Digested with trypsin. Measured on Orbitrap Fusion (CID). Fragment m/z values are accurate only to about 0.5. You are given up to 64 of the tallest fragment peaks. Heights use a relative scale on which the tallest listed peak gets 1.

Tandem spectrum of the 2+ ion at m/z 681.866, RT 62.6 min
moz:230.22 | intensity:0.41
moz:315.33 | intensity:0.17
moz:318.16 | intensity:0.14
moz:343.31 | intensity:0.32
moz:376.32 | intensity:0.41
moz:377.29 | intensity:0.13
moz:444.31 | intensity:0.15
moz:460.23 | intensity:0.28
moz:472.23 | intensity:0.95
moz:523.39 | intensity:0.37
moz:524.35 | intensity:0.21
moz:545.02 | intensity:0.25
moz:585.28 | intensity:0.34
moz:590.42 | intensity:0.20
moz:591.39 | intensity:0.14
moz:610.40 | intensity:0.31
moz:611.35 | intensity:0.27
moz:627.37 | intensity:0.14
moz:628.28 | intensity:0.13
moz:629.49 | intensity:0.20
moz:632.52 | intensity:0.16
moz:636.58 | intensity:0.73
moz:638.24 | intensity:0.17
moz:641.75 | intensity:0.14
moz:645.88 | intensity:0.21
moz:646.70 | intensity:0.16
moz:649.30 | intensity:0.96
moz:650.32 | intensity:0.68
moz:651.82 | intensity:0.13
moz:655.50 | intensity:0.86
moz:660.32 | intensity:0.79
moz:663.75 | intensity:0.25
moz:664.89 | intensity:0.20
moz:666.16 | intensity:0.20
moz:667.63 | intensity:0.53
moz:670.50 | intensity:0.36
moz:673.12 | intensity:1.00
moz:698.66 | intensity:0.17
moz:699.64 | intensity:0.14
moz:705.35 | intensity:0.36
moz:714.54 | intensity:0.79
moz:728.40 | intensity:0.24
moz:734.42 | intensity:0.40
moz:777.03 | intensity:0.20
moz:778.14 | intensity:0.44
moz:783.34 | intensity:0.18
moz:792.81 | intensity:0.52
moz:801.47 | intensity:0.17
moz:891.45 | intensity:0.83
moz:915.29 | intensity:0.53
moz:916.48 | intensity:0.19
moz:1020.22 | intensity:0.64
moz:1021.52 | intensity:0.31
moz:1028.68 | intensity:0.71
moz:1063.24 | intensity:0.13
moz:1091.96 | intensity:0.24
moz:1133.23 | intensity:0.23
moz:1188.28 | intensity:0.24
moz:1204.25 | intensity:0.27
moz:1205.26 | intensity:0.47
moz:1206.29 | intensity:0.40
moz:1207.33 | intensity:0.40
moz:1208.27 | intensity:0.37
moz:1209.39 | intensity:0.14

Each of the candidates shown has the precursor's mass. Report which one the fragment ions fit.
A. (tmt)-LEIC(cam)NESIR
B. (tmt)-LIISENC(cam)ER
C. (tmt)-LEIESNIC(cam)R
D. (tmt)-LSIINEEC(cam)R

C, namely (tmt)-LEIESNIC(cam)R.

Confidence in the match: 0.99
Marked peaks:
649.30,y5
778.14,y6
891.45,y7
1020.22,y8
343.31,b1
472.23,b2
585.28,b3
714.54,b4
801.47,b5
915.29,b6
1028.68,b7
318.16,y2-17
783.34,b5-18
315.33,a1
444.31,a2
673.12,precursor-18^2
916.48,b6 M+1